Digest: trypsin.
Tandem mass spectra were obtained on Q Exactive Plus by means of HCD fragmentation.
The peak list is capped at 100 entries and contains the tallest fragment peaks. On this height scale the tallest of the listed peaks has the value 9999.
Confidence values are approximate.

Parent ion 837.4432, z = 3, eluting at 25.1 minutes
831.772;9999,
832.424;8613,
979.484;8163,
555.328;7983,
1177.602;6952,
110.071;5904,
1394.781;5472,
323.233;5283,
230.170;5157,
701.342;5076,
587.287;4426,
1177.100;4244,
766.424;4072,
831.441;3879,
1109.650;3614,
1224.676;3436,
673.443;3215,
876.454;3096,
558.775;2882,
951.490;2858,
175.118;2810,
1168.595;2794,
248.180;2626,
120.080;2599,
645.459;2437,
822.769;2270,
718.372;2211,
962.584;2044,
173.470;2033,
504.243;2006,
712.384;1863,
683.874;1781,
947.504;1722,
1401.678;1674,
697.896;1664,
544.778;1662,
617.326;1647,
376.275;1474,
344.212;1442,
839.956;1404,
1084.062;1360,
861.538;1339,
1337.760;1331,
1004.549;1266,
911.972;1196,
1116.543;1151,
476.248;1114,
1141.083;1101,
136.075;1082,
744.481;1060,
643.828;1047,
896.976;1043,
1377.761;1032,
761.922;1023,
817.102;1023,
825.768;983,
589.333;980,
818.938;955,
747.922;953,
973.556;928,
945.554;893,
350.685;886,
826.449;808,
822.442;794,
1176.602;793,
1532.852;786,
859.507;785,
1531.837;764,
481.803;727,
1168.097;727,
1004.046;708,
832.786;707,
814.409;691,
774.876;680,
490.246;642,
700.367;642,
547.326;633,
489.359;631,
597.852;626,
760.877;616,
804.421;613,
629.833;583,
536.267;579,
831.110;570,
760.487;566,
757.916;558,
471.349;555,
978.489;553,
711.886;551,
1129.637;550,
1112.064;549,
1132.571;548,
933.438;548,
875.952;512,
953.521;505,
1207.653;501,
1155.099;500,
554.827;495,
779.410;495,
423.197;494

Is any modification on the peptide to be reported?
Yes (a TMT 6/10/11-plex tag on the N-terminus, carbamidomethylation on C2 and a TMT 6/10/11-plex tag on K15).

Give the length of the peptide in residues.
Residue count: 17.

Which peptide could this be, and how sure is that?
[TMT6plex]-NC[Carbamidomethyl]LTNFHGLDFTTDK[TMT6plex]LR
P(correct): 99%
Other possibilities: nothing close

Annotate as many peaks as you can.
110.071 immonium H
120.080 immonium F
175.118 y1
230.170 cleaved tag
323.233 y3^2
344.212 b1
423.197 internal HGLD
471.349 internal K[TMT6plex]L
476.248 a2
504.243 b2
555.328 y7^2
558.775 b7^2
587.287 b8^2
589.333 a3
617.326 b3
643.828 b9^2
645.459 y3
697.896 y10^2
700.367 b4-H2O
701.342 b10^2
718.372 b4
757.916 y11-NH3^2
760.487 y4
766.424 y11^2
774.876 b11^2
804.421 a5
814.409 b5-H2O
831.441 p-H2O^3
831.772 p-NH3^3
832.424 b5
839.956 y12^2
861.538 y5
896.976 y13^2
933.438 b14^2
945.554 y6-NH3
947.504 y14^2
951.490 a6
962.584 y6
979.484 b6
1004.046 y15^2
1004.549 y15^2 M+1
1084.062 y16^2
1109.650 y7
1112.064 b15^2
1116.543 b7
1207.653 y8-NH3
1224.676 y8
1337.760 y9
1377.761 y10-NH3
1394.781 y10
1401.678 b10
1531.837 y11
1532.852 y11 M+1